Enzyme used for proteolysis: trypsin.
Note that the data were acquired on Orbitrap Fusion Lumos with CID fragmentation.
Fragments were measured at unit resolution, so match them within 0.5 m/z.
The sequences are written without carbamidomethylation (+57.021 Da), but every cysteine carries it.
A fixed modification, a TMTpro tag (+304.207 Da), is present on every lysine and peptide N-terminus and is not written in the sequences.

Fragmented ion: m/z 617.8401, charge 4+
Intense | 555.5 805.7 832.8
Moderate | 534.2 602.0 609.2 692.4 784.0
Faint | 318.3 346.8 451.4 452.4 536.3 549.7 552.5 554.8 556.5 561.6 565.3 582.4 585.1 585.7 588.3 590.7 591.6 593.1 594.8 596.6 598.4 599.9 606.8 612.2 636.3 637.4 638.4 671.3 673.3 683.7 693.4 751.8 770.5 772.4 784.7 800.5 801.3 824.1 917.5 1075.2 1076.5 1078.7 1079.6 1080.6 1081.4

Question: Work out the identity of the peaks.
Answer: y1 +K at 451.4, y10++ at 784.0, y11++ +P at 832.8, b2 +AC at 536.3, b4 +VG at 692.4, b5 +L at 805.7, y11+++ or b8-H2O++ at 555.5, b4 isotope at 693.4

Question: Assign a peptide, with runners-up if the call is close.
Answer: ACVGLPPQNHM[+15.9949]LLEHK, 0.99